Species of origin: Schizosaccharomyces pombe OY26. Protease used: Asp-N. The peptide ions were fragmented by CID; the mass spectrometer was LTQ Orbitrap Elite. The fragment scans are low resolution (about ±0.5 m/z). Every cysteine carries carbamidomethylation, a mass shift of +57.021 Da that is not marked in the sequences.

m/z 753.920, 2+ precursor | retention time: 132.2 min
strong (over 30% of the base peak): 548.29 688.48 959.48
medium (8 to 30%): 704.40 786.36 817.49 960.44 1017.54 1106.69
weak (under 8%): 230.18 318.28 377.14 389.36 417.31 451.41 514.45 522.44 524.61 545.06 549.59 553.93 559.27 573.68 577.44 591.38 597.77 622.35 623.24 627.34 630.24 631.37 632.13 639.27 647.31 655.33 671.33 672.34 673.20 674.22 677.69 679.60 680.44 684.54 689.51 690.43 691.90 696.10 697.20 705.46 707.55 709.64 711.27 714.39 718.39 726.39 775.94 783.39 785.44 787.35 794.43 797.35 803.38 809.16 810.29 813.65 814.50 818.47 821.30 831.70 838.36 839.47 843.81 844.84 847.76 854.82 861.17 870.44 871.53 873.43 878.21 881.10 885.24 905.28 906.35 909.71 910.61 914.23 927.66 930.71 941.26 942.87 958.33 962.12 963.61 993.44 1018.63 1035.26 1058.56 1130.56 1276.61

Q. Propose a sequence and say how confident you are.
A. DNFLSLLRPYGVL
Assignment confidence: 99%

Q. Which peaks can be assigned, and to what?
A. 377.14 is b3, 548.29 is y5, 559.27 is b5-18, 672.34 is b6-18, 688.48 is b12^2, 704.40 is y6, 705.46 is y6 M+1, 785.44 is b7-18, 786.36 is b7-17, 787.35 is b7-17 M+1, 803.38 is b7, 817.49 is y7, 818.47 is y7 M+1, 959.48 is b8, 960.44 is b8 M+1, 1017.54 is y9, 1018.63 is y9 M+1, 1276.61 is b11

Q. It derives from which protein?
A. Probable acetolactate synthase small subunit (SPBC14C8.04, O60086), residues 240 to 252.

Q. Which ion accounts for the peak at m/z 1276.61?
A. The peak at m/z 1276.61 belongs to b11, i.e. the first 11 residues (DNFLSLLRPYG), charge 1+.

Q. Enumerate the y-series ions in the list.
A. y5, y6, y7 and y9.

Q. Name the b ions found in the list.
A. b3, b7, b8, b11 and b12.